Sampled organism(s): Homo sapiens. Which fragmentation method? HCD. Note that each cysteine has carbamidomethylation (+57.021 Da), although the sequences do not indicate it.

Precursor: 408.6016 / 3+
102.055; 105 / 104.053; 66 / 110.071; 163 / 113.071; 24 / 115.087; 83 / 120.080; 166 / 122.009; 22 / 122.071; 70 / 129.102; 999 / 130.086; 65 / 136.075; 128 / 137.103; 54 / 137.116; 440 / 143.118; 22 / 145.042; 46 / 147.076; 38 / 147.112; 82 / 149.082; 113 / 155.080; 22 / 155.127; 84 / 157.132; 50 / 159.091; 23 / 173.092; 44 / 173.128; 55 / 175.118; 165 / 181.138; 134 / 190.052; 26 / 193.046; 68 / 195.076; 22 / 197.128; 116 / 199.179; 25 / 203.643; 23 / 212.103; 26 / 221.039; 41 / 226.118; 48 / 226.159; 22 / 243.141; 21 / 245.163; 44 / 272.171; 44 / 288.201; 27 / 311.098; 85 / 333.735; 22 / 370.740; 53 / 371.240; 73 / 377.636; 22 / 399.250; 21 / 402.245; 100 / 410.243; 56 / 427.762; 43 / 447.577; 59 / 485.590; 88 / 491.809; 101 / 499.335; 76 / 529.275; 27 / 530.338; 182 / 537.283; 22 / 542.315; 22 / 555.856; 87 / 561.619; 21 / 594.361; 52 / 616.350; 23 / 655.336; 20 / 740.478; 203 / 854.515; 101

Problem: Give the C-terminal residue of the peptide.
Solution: Arginine, i.e. R.

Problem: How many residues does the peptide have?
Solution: 10 residues in total.

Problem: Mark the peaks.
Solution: 175.118 y_1, 288.201 y_2, 370.740 y_6++, 402.245 y_3, 427.762 y_7++, 491.809 y_8++, 530.338 y_4, 555.856 y_9++, 740.478 y_6, 854.515 y_7

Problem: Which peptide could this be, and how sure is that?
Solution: {"LKKNPLKNLR": "near certain, 99%"}

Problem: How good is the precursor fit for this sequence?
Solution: Error -3.6 ppm vs. calculated m/z 408.6031.